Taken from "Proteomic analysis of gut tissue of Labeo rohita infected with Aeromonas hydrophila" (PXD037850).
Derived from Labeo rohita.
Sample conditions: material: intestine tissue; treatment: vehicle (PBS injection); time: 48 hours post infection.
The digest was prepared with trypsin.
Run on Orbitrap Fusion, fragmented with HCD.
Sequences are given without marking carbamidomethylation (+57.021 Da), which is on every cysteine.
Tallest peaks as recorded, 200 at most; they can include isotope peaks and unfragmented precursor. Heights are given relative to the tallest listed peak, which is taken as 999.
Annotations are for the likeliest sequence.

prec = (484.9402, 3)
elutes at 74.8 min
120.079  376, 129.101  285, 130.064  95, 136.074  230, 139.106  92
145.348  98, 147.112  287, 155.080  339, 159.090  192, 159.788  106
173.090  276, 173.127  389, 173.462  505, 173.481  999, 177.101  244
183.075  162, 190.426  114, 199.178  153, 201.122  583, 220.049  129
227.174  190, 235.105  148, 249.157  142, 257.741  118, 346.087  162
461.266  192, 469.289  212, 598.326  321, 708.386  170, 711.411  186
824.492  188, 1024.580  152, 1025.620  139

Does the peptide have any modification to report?
Nope.

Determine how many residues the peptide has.
It contains 13 residues.

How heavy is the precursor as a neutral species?
By the relation M = (m/z − 1.00728) × 3, M is 1451.799 Da.

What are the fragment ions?
598.326 y5 | 147.112 y1 | 129.101 y1-H2O | 173.090 a2 | 469.289 y8(2+) | 461.266 y4 | 824.492 y7 | 711.411 y6 | 183.075 b2-H2O

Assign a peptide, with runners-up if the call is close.
EADLSLLIHSINK [99%]

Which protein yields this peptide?
Reticulon (ROHU_036998, A0A498M998), residues 497 to 509; number of other genes with the same peptide: 1.

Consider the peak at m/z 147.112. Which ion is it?
m/z 147.112 is y1: the last residue (K), charge 1+.

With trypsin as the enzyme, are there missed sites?
Zero.

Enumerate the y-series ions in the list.
y1, y4, y5, y6, y7 and y8.